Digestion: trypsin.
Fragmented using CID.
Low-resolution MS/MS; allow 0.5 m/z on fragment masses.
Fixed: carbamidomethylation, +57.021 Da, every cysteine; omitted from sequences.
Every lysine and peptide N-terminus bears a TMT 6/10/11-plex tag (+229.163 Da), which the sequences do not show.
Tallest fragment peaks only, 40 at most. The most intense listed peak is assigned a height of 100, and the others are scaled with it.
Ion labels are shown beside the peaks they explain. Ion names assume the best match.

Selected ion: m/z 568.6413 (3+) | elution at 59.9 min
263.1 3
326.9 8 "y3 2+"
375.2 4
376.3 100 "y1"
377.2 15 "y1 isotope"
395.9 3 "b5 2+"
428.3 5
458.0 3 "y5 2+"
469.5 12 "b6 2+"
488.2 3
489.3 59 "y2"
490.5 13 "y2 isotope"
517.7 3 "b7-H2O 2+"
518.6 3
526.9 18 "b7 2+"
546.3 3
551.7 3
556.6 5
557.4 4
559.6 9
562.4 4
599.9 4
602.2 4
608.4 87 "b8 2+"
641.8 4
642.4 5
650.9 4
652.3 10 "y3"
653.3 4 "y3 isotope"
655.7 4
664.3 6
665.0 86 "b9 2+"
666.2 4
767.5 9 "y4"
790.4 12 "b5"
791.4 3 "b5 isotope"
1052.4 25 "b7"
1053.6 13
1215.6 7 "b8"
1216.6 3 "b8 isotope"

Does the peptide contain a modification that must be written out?
None to report.

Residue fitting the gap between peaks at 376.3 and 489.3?
The two peaks differ by 113.0; this matches leucine or isoleucine (L/I), residue mass 113.1.

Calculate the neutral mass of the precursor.
That works out to 1702.902 Da: (m/z − 1.00728) × 3.

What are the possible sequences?
VTMNDFDYLK (prob. 99%)

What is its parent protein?
RAC-beta serine/threonine-protein kinase (AKT2, P31751), residues 147 to 156.

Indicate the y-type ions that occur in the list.
y1, y2, y3, y4 and y5.